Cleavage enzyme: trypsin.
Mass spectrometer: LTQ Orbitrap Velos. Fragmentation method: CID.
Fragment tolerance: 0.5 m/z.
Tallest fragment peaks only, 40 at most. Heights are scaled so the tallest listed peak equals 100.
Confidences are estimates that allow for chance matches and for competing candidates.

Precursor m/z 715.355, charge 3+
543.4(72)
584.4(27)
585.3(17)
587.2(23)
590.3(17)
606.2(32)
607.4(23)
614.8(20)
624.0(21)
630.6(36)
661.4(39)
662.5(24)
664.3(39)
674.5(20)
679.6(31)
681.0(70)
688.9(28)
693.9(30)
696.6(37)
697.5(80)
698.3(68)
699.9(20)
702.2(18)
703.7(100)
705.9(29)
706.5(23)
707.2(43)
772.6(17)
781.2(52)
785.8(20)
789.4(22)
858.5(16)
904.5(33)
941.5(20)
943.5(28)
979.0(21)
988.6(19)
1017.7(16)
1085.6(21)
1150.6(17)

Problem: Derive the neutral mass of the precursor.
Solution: Mass (neutral) 2143.043 Da, computed as (m/z − 1.00728) × 3.

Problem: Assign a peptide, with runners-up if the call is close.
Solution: STAPQVLSTSSPAQQAENEAK
Estimated confidence: 99%

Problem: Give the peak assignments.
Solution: y10++ = 543.4, b6 = 584.4, y11++ = 587.2, y5 = 590.3, b13++ = 614.8, y12++ = 630.6, y6 = 661.4, y13++ = 681.0, b7 = 697.5, y15++ = 781.2, y7 = 789.4, y19++ = 979.0, y9 = 988.6, y10 = 1085.6